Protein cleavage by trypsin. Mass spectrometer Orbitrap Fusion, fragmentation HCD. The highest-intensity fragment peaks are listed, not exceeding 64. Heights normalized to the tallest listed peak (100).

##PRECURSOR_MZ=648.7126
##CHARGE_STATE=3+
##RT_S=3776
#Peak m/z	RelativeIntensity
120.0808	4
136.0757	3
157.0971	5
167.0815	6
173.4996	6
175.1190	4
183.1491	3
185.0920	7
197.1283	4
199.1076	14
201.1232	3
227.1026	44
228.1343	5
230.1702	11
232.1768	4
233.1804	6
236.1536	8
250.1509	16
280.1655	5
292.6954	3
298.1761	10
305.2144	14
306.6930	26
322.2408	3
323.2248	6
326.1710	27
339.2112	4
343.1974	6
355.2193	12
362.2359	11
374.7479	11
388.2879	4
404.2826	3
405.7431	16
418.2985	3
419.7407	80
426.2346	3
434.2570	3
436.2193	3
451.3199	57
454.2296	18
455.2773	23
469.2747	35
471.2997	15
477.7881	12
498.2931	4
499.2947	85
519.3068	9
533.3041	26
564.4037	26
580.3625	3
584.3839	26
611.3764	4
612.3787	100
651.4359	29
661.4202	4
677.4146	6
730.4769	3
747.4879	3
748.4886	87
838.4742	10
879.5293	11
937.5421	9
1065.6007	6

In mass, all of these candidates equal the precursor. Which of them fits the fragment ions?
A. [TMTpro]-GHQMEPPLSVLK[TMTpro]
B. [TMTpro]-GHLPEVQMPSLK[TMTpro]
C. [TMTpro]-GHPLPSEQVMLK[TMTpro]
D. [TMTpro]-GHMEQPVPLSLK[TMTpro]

Answer: B

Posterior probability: 99%
Peak assignments: 451.3199 (y1) | 564.4037 (y2) | 651.4359 (y3) | 748.4886 (y4) | 374.7479 (y4++) | 879.5293 (y5) | 362.2359 (b1) | 499.2947 (b2) | 250.1509 (b2++) | 612.3787 (b3) | 306.6930 (b3++) | 355.2193 (b4++) | 838.4742 (b5) | 419.7407 (b5++) | 937.5421 (b6) | 469.2747 (b6++) | 1065.6007 (b7) | 533.3041 (b7++) | 730.4769 (y4-H2O) | 471.2997 (a2) | 584.3839 (a3) | 157.0971 (internal-PS-CO) | 167.0815 (internal-PS-H2O) | 185.0920 (internal-PS) | 199.1076 (internal-PE-CO) | 201.1232 (internal-SL) | 227.1026 (internal-PE) | 228.1343 (internal-VQ) | 280.1655 (internal-PSL-H2O) | 298.1761 (internal-PSL) | 326.1710 (internal-PEV) | 454.2296 (internal-PEVQ) | 305.2144 (whole tag)